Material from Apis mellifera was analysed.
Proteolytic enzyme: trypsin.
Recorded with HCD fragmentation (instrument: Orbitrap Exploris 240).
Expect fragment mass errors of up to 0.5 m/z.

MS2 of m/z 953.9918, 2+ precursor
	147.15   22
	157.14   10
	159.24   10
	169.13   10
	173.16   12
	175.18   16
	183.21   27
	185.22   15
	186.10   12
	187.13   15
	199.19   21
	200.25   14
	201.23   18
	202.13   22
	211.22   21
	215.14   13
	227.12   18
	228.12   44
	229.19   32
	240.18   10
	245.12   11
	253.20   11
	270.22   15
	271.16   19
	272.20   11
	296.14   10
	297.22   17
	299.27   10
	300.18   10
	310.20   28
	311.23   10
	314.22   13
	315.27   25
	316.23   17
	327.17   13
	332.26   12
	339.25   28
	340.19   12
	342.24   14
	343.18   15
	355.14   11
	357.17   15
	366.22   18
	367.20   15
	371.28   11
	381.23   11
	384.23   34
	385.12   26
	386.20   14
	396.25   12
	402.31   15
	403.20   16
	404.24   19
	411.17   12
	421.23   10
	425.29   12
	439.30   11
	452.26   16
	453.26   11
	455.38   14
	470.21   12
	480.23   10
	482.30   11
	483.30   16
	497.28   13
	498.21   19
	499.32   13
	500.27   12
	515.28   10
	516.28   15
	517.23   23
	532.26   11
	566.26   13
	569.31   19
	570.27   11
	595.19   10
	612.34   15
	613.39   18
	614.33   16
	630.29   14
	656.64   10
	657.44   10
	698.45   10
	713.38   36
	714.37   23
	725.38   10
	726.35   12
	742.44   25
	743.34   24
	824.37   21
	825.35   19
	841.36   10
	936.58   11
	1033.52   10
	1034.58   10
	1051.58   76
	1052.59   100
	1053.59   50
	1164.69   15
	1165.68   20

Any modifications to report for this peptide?
Modifications to report: none.

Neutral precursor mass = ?
Multiplying (m/z − 1.00728) by 2 gives a neutral mass of 1905.969 Da.

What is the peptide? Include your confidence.
LNSSIDIIPLQGSSGDYK - confident

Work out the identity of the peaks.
{"147.15": "y1", "211.22": "b2-NH3", "228.12": "b2", "297.22": "b3-H2O", "310.20": "y2", "315.27": "b3", "384.23": "b4-H2O", "402.31": "b4", "425.29": "y3", "482.30": "y4", "497.28": "b5-H2O", "498.21": "b5-NH3", "515.28": "b5", "569.31": "y5", "612.34": "b6-H2O", "613.39": "b6-NH3", "630.29": "b6", "713.38": "y7", "725.38": "b7-H2O", "726.35": "b7-NH3", "824.37": "y8-NH3", "841.36": "y8", "936.58": "b9-NH3", "1033.52": "y10-H2O", "1051.58": "y10", "1164.69": "y11"}